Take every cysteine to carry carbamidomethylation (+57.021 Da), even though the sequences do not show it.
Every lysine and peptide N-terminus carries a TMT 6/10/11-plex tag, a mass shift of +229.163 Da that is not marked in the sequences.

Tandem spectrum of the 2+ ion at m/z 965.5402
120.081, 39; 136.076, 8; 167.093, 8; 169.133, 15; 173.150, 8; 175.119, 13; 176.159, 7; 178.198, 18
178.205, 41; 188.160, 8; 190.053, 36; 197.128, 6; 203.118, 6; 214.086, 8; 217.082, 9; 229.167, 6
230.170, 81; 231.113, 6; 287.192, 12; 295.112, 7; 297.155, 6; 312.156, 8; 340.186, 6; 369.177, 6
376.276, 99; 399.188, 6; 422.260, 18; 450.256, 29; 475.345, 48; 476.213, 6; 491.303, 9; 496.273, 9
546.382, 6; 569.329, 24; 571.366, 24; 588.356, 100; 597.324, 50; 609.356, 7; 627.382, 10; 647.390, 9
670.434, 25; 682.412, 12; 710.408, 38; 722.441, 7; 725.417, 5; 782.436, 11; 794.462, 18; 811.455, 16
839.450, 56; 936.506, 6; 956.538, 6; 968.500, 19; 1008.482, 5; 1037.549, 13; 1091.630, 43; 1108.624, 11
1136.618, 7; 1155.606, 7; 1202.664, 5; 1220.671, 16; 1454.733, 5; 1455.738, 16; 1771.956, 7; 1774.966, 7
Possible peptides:
1. GYFIQ(+0.98)PTVFGDVK (0.99)
Modified residues: deamidation on Q5 | Formula: C87[13C]8H142N16[15N]2O24 | Monoisotopic mass: 1929.0653 Da | Error: +0.3 ppm | Explained intensity: 58% | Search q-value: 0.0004 | Source protein: Aldehyde dehydrogenase, mitochondrial (Aldh2, P47738) | Protein positions: 397-409 | Residues whose order the peaks leave open: G10-D11
Annotated peaks: 376.276 = y1 | 475.345 = y2 | 647.390 = y4 | 794.462 = y5 | 1091.630 = y8 | 1220.671 = y9 | 287.192 = b1 | 450.256 = b2 | 597.324 = b3 | 710.408 = b4 | 839.450 = b5 | 936.506 = b6 | 1037.549 = b7 | 1136.618 = b8 | 1455.738 = b11 | 1202.664 = y9-H2O | 422.260 = a2 | 569.329 = a3 | 682.412 = a4 | 811.455 = a5 | 1108.624 = a8 | 956.538 = parent-H2O²⁺ | 340.186 = int IQ(+0.98)P | 120.081 = imm F | 136.076 = imm Y | 230.170 = intact tag

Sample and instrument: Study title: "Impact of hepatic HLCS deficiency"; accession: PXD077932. Biological source: Mus musculus. Sample conditions: run type: fraction series; material: liver; genotype: Hlcs floxed; time: 24 h fasted; tmt mix: eGFP-injected control and iCre-injected Hlcs liver knockout; fraction: 9. The peptides come from proteins digested with trypsin. Spectra from Orbitrap Fusion Lumos, fragmentation method HCD.